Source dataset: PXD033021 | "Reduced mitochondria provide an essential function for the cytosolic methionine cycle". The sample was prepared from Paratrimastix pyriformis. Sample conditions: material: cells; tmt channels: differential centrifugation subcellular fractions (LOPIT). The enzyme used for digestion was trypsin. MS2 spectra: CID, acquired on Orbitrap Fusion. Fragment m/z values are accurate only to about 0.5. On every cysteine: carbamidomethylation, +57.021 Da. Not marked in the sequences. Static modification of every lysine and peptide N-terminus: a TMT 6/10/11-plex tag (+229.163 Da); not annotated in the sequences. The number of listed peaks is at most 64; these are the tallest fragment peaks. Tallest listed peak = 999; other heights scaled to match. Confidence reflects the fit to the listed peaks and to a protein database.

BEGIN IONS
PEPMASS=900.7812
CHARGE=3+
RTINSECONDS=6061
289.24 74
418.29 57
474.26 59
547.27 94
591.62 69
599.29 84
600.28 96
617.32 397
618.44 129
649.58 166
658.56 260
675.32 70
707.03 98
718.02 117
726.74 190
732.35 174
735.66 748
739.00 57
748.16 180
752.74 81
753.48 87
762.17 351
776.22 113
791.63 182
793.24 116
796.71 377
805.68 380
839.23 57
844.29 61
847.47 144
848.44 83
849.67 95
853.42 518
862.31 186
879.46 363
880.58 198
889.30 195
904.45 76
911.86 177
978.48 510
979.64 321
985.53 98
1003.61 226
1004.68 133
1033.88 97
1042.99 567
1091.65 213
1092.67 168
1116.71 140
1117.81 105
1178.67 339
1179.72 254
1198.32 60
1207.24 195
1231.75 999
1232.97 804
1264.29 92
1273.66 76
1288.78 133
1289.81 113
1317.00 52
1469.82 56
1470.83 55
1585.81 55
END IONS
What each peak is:
289.24,y2 +NR
617.32,y5 +QAE
732.35,y6 +D
879.46,y7 +F
978.48,y8 +V
1091.65,y9 +I
1178.67,y10 +S
658.56,y11^2+ +H
707.03,y12^2+ +P
1469.82,y13 +G
735.66,y13^2+
793.24,y14^2+ +D
849.67,y15^2+ +I
547.27,b3 +GME
675.32,b4 +Q
847.47,b6 +TA
904.45,b7 +G
1003.61,b8 +V
1116.71,b9 +I
1231.75,b10 +D
1288.78,b11 +G
762.17,b13^2+ +PH
862.31,b15^2+ +SI
911.86,b16^2+ +V
1042.99,b18^2+ +FD
599.29,y5-H2O
649.58,y11-H2O^2+
796.71,b14-H2O^2+
805.68,b14^2+ or y22^3+
618.44,y5 13C
848.44,b6 13C
880.58,y7 13C
979.64,y8 13C
1004.68,b8 13C
1092.67,y9 13C
1117.81,b9 13C
1179.72,y10 13C
1289.81,b11 13C
1470.83,y13 13C
Putative IDs:
1. GMEQTAGVIDGPHSIVFDQAENR, probability 0.99
Mods: only the fixed ones; Monoisotopic mass: 2699.3176 Da; Precursor mass error: +1.5 ppm; Explained intensity: 72%; Cleavages seen: 16 of 22; Precursor neutral mass: 2699.322 Da; Residues the ladder does not order: G1-E3, T5-A6, Q19-E21, N22-R23